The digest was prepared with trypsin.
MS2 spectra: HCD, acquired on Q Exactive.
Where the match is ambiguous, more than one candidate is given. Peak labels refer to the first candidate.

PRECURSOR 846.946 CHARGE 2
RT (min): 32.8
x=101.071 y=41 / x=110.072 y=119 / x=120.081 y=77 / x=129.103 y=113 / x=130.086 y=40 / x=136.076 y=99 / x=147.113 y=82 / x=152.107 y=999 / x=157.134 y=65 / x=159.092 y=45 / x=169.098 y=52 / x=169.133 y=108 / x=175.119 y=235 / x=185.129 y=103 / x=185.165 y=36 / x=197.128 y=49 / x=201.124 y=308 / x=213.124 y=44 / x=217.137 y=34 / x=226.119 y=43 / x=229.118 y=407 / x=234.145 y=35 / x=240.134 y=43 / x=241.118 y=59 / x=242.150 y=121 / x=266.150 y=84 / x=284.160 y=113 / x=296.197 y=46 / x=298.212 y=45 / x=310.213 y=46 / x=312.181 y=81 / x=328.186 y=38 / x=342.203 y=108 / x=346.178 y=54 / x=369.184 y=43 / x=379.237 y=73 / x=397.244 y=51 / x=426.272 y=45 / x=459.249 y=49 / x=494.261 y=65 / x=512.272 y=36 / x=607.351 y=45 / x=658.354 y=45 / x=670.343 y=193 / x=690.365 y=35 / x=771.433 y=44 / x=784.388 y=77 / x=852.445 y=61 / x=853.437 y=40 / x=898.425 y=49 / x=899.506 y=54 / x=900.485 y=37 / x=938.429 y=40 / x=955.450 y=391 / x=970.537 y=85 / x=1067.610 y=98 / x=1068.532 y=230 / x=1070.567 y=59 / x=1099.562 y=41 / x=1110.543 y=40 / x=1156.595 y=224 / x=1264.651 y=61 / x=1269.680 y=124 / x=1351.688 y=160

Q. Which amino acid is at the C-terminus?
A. Arginine [R].

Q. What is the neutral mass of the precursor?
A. Applying (m/z − 1.00728) × 2 yields 1691.877 Da.

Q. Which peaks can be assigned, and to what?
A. 229.12 b2, 955.45 y8, 201.12 a2, 175.12 y1, 1068.53 y9, 670.34 y5, 1351.69 y11, 110.07 imm H, 284.16 SK[+68.0262] internal, 342.20 b3, 266.15 SK[+68.0262]-H2O internal, 312.18 y2, 120.08 imm F, 784.39 y6, 379.24 ISK[+68.0262]-H2O internal, 1264.65 y10, 397.24 ISK[+68.0262] internal, 898.43 y7, 459.25 y3, 310.21 K[+68.0262]L internal, 607.35 b5-H2O, 938.43 y8-NH3, 512.27 b9(2+)

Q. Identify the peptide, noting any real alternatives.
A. DIISK[+68.0262]LGNNPNFHR (firm)

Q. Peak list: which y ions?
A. y1, y2, y3, y5, y6, y7, y8, y9, y10 and y11.